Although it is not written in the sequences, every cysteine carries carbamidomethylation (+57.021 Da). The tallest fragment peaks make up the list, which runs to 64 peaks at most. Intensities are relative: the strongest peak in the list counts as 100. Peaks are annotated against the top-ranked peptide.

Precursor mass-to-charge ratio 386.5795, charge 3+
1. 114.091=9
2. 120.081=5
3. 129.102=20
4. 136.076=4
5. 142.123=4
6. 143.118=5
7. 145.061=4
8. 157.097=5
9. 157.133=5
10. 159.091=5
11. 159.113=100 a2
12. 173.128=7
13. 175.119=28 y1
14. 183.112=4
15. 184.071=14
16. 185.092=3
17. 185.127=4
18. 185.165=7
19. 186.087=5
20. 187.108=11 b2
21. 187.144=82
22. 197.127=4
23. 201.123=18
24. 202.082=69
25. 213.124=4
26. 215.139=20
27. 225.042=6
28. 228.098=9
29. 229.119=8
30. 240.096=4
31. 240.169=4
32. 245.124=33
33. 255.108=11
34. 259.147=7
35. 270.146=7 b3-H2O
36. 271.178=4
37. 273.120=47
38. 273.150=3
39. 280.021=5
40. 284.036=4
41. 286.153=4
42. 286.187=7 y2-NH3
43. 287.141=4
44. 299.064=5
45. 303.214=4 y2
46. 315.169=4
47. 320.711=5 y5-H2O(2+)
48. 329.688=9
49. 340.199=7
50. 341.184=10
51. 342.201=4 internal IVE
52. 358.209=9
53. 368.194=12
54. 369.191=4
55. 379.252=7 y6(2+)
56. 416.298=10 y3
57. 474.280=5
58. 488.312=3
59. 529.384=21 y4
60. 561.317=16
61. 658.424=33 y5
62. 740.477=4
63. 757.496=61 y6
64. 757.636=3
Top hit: SVTIVELIKR (almost certain)
PTMs: none | Chemical formula: C52H96N14O15 | Monoisotopic mass: 1156.7180 Da | Precursor error: -1.1 ppm | Explained intensity: 35% | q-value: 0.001 | Residues the ladder does not order: S1-V2, T3-I4

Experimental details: Sample species: Arabidopsis thaliana. Recorded for this sample: genotype: PRR9:PRR9-GFP transgenic; material: seedlings; treatment: blue light 40 µmol m-2 s-1; time: 5 h blue light from ZT0 (ZT5); medium: MS medium with 3% sucrose; extract: GFP-Trap immunoprecipitation of PRR9-GFP, on-bead trypsin digest. Digestion of the proteins employed trypsin. The spectra come from Orbitrap Fusion Lumos, and fragmentation was by HCD.